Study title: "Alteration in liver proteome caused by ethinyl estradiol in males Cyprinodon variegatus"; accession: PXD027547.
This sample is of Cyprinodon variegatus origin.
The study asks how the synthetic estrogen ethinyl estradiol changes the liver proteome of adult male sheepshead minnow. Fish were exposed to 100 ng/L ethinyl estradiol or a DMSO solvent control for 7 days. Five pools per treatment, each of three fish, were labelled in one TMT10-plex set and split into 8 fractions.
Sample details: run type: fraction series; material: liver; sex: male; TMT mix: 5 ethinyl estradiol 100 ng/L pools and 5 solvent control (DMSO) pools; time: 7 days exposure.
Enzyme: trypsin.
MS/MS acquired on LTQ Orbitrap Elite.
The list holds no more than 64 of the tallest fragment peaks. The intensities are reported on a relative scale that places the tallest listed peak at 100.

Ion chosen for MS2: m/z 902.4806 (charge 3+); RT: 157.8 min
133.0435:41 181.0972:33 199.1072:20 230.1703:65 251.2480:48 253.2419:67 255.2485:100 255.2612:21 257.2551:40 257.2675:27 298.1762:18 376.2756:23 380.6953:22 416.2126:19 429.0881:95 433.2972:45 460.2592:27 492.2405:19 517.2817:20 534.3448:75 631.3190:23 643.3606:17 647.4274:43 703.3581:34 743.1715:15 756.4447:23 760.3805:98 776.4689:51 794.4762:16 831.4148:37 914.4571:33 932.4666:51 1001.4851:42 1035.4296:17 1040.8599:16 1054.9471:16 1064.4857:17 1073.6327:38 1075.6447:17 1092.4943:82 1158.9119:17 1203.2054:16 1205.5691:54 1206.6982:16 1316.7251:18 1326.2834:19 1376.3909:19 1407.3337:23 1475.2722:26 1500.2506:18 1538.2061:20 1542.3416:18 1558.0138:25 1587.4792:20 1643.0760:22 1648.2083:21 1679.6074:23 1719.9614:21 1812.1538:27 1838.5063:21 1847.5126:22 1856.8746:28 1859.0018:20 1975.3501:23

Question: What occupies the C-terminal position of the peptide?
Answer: Lysine, symbol K.

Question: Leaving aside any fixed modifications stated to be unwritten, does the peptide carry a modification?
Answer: Yes, namely a TMT 6/10/11-plex tag on the N-terminus, carbamidomethylation on C8 and a TMT 6/10/11-plex tag on K22.

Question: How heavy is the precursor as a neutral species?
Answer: That works out to 2704.420 Da: (m/z − 1.00728) × 3.

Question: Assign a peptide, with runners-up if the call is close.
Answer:
1. [TMT6plex]-TEGWGATC[Carbamidomethyl]LLAGGEPTVELTGK[TMT6plex] (almost certain)

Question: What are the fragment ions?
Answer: 133.04 Imm-C(cam) | 230.17 whole tag | 298.18 int(PTV) | 376.28 y1 | 433.30 y2 | 460.26 b2 | 517.28 b3 | 534.34 y3 | 647.43 y4 | 703.36 b4 | 760.38 b5 | 776.47 y5 | 831.41 b6 | 914.46 b7-H2O | 932.47 b7 | 1073.63 y8 | 1092.49 b8 | 1205.57 b9 | 1316.73 y11